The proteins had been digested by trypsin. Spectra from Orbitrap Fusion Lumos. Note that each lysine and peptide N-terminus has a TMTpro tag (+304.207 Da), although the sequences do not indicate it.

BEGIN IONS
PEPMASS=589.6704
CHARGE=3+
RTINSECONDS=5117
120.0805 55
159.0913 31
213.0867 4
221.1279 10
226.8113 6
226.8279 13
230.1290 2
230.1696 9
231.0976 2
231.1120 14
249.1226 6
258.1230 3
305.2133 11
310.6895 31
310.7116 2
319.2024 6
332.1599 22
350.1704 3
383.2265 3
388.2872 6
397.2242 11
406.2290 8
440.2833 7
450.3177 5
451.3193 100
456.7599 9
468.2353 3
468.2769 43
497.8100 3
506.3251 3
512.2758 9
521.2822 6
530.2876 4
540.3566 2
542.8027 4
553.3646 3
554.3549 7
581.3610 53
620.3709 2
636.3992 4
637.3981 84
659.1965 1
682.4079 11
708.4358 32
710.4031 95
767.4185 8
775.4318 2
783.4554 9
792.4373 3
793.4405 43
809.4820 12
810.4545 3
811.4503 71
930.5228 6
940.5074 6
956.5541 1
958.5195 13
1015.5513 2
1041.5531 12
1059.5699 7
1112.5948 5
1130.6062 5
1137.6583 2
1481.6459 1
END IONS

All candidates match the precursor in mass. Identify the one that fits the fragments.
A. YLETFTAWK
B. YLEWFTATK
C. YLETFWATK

Answer: A, YLETFTAWK. The number of matched b and y ions is 13 for A, 4 for B and 8 for C.

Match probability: 99%
Labelled peaks: y(1) 451.32 | b(3) 710.40 | y(2) 637.40 | b(4) 811.45 | imm F 120.08 | b(2) 581.36 | b(1) 468.28 | b(4)-H2O 793.44 | y(3) 708.44 | y(2)-NH3²⁺ 310.69 | imm W 159.09 | int(TFT-H2O) 332.16 | int(TF-H2O) 231.11 | b(5) 958.52 | y(4) 809.48 | b(6)-H2O 1041.55 | tag ion 305.21 | a(3) 682.41 | int(TF-CO) 221.13 | a(4) 783.46 | b(6) 1059.57 | a(1) 440.28 | int(TF) 249.12 | a(5) 930.52 | b(5)-H2O 940.51 | y(2)²⁺ 319.20 | b(7)-H2O 1112.59 | b(7) 1130.61 | int(ET-H2O) 213.09 | a(2) 553.36 | int(TFT) 350.17 | int(AW) 258.12 | y(2)-NH3 620.37 | int(AW-CO) 230.13 | int(ET) 231.10 | y(5) 956.55